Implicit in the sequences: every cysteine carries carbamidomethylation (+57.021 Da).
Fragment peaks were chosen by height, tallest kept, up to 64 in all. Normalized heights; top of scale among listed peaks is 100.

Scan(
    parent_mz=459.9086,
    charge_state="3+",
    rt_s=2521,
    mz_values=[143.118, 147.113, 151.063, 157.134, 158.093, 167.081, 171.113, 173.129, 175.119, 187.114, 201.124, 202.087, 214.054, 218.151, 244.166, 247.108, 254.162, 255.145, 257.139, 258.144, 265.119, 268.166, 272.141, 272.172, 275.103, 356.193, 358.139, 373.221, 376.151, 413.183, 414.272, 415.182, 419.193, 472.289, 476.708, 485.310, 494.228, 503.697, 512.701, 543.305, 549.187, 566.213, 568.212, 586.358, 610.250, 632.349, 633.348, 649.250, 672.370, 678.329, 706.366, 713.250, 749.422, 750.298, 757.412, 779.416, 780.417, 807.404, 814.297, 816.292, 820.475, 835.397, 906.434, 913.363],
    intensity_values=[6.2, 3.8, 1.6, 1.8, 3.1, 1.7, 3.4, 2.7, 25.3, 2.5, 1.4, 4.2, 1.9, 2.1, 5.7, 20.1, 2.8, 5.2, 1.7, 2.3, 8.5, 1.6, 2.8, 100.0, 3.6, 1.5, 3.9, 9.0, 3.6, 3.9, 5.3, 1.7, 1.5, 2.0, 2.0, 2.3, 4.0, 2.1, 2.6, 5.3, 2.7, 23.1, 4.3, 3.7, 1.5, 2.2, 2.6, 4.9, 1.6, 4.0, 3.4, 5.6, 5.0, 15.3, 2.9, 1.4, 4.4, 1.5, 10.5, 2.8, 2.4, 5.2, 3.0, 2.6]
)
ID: RLESGYEAVPTR, fair; alternatively RLESGYEAVTPR, speculative
The order of two neighbouring residues is in doubt.
Precursor neutral mass: 1376.704 Da
Peak identities under the best match:
- y1 +R, 175.119
- y3 +PT, 373.221
- y3++, 187.114
- y4 +V, 472.289
- y6 +EA, 672.370
- b7, 835.397
- b8 +A, 906.434
- y1-NH3, 158.093
- y3-NH3, 356.193
- a7, 807.404

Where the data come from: The origin of the sample is Bombyx mori. Sample conditions: material: whole animal; time: pupa, day 3 post-pupation; stage: pupa. Protease used: trypsin. MS2 spectra: HCD, acquired on Orbitrap Exploris 480.